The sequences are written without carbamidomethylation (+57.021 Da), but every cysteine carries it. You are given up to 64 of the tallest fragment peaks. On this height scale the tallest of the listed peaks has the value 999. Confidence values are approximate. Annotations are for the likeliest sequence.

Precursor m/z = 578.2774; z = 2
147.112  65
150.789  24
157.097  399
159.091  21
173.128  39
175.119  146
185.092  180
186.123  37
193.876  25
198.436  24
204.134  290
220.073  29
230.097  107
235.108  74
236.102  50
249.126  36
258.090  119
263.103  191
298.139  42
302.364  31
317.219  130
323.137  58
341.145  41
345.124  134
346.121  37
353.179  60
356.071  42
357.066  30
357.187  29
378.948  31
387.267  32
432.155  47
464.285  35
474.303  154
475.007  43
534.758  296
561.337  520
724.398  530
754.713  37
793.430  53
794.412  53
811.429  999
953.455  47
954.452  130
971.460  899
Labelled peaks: a(2) (157.097); y(1) (175.119); b(2) (185.092); internal PC-CO (230.097); internal PC (258.090); b(3) (345.124); y(3) (387.267); b(4) (432.155); y(4) (474.303); y(9) 2+ (534.758); y(5) (561.337); y(6) (724.398); y(7) (811.429); y(8)-H2O (953.455); y(8) (971.460)
Match: SPCSYSSVIR - 0.99
Mods: only the fixed ones
Formula: C48H78N14O17S
Calculated mass: 1154.5390 Da
Backbone bonds with an ion: 8 of 9
Source protein: Uncharacterized protein (B9G79_06360, A0A1Z3N6Z0)
Residues: 188-197
Species: Bdellovibrio bacteriovorus
Residues whose order the peaks leave open: V8-I9

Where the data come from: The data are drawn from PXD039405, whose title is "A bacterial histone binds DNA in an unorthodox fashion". Sample details: organism: Bdellovibrio bacteriovorus; material: cells; extract: whole cell extract; method: Q Exactive, HCD, 120 min gradient. Enzyme: trypsin. Which fragmentation method? HCD.